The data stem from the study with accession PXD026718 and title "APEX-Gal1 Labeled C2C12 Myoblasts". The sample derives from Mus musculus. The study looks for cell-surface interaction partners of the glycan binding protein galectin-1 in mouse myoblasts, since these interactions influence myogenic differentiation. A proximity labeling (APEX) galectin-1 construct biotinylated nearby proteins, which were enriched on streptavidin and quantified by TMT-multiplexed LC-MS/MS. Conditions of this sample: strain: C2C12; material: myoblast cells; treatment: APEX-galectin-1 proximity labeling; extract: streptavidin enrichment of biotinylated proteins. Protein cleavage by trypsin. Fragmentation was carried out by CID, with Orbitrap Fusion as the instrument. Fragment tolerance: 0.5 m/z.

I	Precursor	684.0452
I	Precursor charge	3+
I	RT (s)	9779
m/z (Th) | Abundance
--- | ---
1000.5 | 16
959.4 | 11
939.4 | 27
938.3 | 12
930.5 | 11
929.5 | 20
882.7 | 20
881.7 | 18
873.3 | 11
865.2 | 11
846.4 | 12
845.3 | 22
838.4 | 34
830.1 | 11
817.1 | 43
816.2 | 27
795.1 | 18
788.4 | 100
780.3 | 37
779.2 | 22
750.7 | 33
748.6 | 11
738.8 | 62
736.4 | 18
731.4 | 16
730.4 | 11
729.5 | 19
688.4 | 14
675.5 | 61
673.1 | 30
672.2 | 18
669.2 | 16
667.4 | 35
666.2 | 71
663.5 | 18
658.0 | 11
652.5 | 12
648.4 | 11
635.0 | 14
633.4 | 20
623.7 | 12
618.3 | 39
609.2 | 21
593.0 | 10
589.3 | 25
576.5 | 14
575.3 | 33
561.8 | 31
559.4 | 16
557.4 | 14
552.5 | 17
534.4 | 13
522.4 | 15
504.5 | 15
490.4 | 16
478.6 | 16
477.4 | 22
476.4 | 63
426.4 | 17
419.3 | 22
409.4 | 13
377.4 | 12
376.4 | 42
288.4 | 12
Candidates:
#1 EK[+229.1629]DGEFSVLQLVGMLR [0.99]
Elemental formula: C88[13C]4H153N22[15N]O27S
Error: +0.3 ppm
Bond coverage: 7 of 15
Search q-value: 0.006
Source protein: Ephrin type-A receptor 2 (Epha2, Q03145)
Taxon: Mus musculus
Stretches of unproven order: E1-E5, F6-V8, M14-R16
Explained peaks: 419.3: y3, 476.4: y4, 575.3: y5, 688.4: y6, 929.5: y8, 788.4: b5, 561.8: b8++, 618.3: b9++, 738.8: b11++, 557.4: y5-H2O, 288.4: y2 or y5++, 477.4: y4 M+1, 576.5: y5 M+1, 930.5: y8 M+1